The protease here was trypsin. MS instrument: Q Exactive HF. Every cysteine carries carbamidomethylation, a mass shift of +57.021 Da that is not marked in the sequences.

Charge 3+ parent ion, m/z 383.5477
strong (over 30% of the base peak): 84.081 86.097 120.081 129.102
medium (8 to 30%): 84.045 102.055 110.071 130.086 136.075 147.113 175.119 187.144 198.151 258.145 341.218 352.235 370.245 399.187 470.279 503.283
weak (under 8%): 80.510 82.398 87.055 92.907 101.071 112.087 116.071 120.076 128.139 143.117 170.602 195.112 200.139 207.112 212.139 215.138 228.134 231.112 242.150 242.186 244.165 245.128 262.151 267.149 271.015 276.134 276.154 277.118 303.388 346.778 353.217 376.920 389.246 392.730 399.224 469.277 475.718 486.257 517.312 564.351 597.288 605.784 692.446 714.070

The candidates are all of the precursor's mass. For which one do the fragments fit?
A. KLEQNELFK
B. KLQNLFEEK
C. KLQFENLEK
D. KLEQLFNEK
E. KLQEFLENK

Choice C, KLQFENLEK.

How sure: firm
Explained peaks:
m/z 120.081: imm F
m/z 86.097: imm L/I
m/z 84.081: imm K-NH3
m/z 129.102: y1-H2O
m/z 84.045: imm E-H2O
m/z 102.055: imm E
m/z 147.113: y1
m/z 370.245: b3
m/z 258.145: y2-H2O
m/z 352.235: b3-H2O
m/z 130.086: y1-NH3
m/z 503.283: y4
m/z 242.186: b2
m/z 228.134: NL internal
m/z 486.257: y4-NH3
m/z 276.154: y2
m/z 200.139: NL-CO internal
m/z 517.312: b4
m/z 242.150: LQ internal
m/z 87.055: imm N
m/z 353.217: b3-NH3
m/z 277.118: FE internal
m/z 101.071: imm Q
m/z 276.134: QF internal